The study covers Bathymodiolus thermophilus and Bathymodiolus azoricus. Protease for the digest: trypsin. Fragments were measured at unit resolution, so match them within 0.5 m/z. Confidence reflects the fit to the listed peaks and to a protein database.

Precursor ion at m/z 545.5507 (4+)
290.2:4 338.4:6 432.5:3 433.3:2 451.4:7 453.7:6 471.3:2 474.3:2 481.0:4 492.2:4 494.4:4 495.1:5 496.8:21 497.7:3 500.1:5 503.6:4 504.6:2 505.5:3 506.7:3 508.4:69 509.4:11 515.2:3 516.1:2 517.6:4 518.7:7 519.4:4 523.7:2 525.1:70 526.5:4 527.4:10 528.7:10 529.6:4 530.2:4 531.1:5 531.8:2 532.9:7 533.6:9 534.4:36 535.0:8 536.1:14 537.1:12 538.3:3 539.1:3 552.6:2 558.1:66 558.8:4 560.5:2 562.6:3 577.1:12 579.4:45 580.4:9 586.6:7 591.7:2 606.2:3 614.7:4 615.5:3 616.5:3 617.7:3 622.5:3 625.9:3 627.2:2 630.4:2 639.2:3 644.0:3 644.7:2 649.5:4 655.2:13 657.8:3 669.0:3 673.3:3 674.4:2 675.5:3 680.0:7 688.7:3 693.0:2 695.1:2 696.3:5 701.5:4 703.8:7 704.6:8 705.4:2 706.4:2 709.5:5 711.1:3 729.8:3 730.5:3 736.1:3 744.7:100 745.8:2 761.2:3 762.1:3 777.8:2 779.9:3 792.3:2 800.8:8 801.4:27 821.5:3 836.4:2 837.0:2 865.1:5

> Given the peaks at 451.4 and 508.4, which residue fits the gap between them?
The gap comes to 57.0. The residue that fits is glycine (G), residue mass 57.0.

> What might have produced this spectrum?
TSSKPVGIVKDVM[Oxidation]EIAGIYR (prob. 0.99)

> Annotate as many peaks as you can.
b14 2+ at 744.7, y4 at 508.4, b16 3+ at 558.1, y5 at 579.4, y9 2+ or b15 3+ at 534.4, b15 2+ at 801.4, b14 3+ at 496.8, b17 3+ at 577.1, y4 isotope at 509.4, y14 3+ at 527.4, y5 isotope at 580.4, y3 at 451.4

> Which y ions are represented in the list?
y3, y4, y5 and y14.

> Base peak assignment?
The signal at m/z 744.7 corresponds to b14 2+, namely the first 14 residues (TSSKPVGIVKDVME), charge 2+.

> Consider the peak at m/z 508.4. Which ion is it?
The m/z 508.4 peak is y4, meaning the last 4 residues (GIYR), charge 1+.